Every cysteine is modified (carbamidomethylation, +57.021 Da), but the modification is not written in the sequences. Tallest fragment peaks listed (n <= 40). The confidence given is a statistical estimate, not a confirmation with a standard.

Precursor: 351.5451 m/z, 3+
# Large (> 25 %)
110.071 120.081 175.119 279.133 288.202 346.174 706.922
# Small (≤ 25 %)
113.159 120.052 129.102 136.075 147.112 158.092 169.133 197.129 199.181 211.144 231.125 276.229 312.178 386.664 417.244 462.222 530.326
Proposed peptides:
1. KKHEIEIR	0.99
Matched intensity: 45% | Source protein: Myosin heavy chain 95F isoform X1 (LOC409285, A0A7M7MS99)
Ions assigned: {"110.071": "imm. H", "129.102": "b2++", "158.092": "y1-NH3", "175.119": "y1", "288.202": "y2", "417.244": "y3", "530.326": "y4"}

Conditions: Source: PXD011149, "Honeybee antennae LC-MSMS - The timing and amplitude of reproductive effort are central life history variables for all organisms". The sample material stems from Apis mellifera. The protease used was trypsin. The spectra were recorded on Q Exactive.